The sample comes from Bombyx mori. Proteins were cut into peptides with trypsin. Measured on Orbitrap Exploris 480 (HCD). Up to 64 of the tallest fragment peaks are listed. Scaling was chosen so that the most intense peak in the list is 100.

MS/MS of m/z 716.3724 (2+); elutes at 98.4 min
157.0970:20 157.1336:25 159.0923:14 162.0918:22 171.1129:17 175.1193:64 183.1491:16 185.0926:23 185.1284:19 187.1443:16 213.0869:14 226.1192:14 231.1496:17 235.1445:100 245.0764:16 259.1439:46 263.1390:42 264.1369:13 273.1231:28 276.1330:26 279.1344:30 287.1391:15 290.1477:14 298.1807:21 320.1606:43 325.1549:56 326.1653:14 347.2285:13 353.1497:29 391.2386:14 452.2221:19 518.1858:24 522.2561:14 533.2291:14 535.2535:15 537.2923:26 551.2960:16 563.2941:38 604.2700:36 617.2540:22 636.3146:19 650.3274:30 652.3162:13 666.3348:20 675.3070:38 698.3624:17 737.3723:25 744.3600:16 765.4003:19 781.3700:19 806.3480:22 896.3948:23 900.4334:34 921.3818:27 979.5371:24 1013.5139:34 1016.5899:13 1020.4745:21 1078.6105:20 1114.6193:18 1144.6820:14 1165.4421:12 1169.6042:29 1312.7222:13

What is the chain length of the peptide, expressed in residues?
13 residues long.

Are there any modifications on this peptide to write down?
None to report.

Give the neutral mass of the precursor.
Subtract 1.00728 from the m/z and multiply the result by 2: 1430.730 Da.

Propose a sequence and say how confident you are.
YVGVLYAGMMVTK
Confidence: almost certain
Competing matches: none

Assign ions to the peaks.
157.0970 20 ?
157.1336 25 ?
159.0923 14 ?
162.0918 22 ?
171.1129 17 ?
175.1193 64 ?
183.1491 16 ?
185.0926 23 ?
185.1284 19 ?
187.1443 16 ?
213.0869 14 ?
226.1192 14 ?
231.1496 17 ?
235.1445 100 a2
245.0764 16 ?
259.1439 46 ?
263.1390 42 b2
264.1369 13 ?
273.1231 28 ?
276.1330 26 ?
279.1344 30 ?
287.1391 15 ?
290.1477 14 ?
298.1807 21 ?
320.1606 43 b3
325.1549 56 y6-NH3++
326.1653 14 ?
347.2285 13 y3
353.1497 29 ?
391.2386 14 ?
452.2221 19 ?
518.1858 24 ?
522.2561 14 ?
533.2291 14 ?
535.2535 15 ?
537.2923 26 ?
551.2960 16 ?
563.2941 38 ?
604.2700 36 ?
617.2540 22 ?
636.3146 19 ?
650.3274 30 ?
652.3162 13 ?
666.3348 20 y6
675.3070 38 ?
698.3624 17 ?
737.3723 25 y7
744.3600 16 ?
765.4003 19 ?
781.3700 19 ?
806.3480 22 ?
896.3948 23 ?
900.4334 34 y8
921.3818 27 ?
979.5371 24 ?
1013.5139 34 y9
1016.5899 13 ?
1020.4745 21 ?
1078.6105 20 ?
1114.6193 18 ?
1144.6820 14 ?
1165.4421 12 ?
1169.6042 29 y11
1312.7222 13 ?
Probable co-eluting peptide: AIVMAHAPDHVEFSVSFQDMSPQYR (4+, m/z 716.34): y1 175.12, b2 185.13, y4 563.29, y5 650.33, y6 781.37, y7 896.39